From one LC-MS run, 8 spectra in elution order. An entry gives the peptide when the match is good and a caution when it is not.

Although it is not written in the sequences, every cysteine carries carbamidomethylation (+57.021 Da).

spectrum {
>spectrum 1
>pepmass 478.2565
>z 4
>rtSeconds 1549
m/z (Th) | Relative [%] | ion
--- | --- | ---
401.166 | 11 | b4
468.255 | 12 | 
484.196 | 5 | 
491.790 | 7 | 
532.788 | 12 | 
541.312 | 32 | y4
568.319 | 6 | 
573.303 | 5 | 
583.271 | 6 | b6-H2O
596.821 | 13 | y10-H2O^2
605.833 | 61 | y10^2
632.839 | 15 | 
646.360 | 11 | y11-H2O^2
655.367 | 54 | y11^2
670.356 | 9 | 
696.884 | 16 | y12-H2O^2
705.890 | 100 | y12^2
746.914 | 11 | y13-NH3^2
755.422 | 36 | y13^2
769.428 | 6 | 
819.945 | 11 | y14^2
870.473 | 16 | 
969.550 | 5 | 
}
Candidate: VGDEVTVEVLRGDHKEK
Assignment confidence: 90%
Theoretical neutral mass: 1908.9905 Da

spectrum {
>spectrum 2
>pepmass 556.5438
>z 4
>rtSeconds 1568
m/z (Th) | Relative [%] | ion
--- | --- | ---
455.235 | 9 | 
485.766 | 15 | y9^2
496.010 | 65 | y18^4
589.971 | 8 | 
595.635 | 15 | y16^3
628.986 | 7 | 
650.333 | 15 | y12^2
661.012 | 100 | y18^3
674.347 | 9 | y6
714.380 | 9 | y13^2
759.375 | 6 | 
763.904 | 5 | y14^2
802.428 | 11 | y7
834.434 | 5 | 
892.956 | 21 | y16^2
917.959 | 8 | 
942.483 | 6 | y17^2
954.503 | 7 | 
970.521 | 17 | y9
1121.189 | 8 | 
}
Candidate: EIPVEEVKAEEPAKTEEPAK
Assignment confidence: 90%
Theoretical neutral mass: 2222.1318 Da

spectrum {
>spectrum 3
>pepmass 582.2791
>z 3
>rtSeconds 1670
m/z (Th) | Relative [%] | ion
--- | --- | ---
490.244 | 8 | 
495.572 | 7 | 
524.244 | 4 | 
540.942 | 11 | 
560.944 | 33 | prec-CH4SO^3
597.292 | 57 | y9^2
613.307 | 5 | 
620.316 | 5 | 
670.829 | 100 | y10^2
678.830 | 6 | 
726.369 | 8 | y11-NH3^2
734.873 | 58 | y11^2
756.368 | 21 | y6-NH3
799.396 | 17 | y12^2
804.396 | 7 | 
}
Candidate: M(ox)EKFYWAPTREDR
Assignment confidence: 90%
Theoretical neutral mass: 1743.8039 Da

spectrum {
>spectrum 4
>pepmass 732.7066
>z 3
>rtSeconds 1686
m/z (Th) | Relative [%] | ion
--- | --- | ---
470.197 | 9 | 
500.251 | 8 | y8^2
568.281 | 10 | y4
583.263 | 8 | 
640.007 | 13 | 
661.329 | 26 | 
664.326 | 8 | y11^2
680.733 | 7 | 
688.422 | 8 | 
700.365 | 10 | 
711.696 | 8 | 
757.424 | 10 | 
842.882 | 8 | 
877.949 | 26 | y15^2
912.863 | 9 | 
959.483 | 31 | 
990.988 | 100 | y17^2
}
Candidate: SKPENELATLNGVM(ox)KTEYR
Assignment confidence: 90%
Theoretical neutral mass: 2195.0892 Da

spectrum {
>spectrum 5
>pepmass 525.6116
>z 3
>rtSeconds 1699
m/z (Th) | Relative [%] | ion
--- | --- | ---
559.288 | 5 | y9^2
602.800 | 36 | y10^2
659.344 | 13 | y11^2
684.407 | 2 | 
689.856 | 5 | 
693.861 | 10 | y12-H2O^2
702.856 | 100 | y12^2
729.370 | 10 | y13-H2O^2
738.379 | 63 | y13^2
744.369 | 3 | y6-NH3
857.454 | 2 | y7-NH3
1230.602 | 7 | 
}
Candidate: VASLSNELSVERDR
Assignment confidence: 90%
Theoretical neutral mass: 1573.8060 Da

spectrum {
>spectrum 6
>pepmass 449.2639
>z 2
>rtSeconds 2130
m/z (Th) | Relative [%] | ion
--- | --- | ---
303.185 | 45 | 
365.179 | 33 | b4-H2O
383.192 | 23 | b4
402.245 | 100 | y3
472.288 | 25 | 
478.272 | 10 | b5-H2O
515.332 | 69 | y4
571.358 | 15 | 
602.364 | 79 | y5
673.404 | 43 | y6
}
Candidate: (pyro)-QIASLVQR
Assignment confidence: 99%
Theoretical neutral mass: 896.5080 Da

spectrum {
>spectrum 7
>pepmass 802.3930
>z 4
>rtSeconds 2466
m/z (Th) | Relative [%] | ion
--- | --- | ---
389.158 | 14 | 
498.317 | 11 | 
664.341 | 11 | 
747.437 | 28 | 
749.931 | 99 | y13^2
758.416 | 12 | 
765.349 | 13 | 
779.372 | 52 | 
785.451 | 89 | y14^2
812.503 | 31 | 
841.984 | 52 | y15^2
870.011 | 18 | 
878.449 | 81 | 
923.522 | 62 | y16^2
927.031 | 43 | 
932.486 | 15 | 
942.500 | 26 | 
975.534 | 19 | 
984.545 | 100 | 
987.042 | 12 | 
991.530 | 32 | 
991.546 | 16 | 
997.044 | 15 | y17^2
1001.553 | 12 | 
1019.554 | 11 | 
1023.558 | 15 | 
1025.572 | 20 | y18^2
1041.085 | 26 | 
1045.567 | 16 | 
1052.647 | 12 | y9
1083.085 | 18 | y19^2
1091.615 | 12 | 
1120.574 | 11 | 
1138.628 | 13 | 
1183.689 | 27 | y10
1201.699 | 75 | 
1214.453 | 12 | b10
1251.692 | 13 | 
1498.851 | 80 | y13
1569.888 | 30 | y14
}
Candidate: QYNLDNM(ox)M(ox)DGFYIAPAFMDKLVVHITK
Assignment confidence: 90%
Theoretical neutral mass: 3205.5287 Da

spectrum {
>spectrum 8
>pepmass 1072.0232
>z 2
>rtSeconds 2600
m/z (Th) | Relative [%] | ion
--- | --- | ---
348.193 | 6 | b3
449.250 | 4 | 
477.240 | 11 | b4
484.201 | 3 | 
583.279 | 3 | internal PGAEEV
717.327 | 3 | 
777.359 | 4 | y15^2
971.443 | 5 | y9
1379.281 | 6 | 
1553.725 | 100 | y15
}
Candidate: SIFEIPGAEEVAMETASFSK
Assignment confidence: 60%

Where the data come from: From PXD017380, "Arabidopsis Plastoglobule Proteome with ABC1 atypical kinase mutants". The sample analysed here came from Arabidopsis thaliana. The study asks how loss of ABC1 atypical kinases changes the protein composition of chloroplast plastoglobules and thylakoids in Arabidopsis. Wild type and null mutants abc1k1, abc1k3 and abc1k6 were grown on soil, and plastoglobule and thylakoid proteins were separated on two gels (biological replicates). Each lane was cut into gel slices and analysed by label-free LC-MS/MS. The protease used was trypsin. Instrument of acquisition: Q Exactive.